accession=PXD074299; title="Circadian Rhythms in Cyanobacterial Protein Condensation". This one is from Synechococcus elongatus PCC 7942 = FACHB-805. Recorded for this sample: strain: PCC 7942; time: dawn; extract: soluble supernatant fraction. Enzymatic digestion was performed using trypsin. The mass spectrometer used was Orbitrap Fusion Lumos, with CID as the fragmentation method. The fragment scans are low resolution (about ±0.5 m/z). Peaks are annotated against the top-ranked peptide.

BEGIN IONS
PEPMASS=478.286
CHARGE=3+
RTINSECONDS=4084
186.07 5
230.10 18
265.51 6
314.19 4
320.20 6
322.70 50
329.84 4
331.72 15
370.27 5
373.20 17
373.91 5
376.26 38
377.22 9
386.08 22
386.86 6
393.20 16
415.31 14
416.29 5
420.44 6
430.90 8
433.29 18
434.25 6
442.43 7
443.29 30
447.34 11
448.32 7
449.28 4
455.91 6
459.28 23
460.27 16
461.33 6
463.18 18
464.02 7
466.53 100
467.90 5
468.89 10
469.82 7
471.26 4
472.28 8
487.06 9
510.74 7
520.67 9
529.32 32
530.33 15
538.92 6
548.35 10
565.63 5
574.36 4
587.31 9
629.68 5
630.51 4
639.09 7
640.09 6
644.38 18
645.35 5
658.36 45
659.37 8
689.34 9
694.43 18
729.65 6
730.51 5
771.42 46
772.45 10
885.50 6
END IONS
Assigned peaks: y4-H2O^2 322.70 | b5 771.42 | b4 658.36 | y1 376.26 | b8^2 529.32 | b6^2 443.29 | y2-H2O 459.28 | b5^2 386.08 | y4^2 331.72 | y3 548.35 | b5 M+1 772.45 | y1 M+1 377.22 | b3 587.31 | b4 M+1 659.37 | b6 885.50 | b4^2 329.84
Possible identities:
1) (tmt)-LEDAINATK(tmt), firm, 99%
Molecular formula: C57[13C]8H111N13[15N]2O20
Theoretical neutral mass: 1431.8339 Da
Backbone bonds with an ion: 5 of 8
Measured neutral mass: 1431.836 Da
Order not shown by the fragments: L1-D3, A7-T8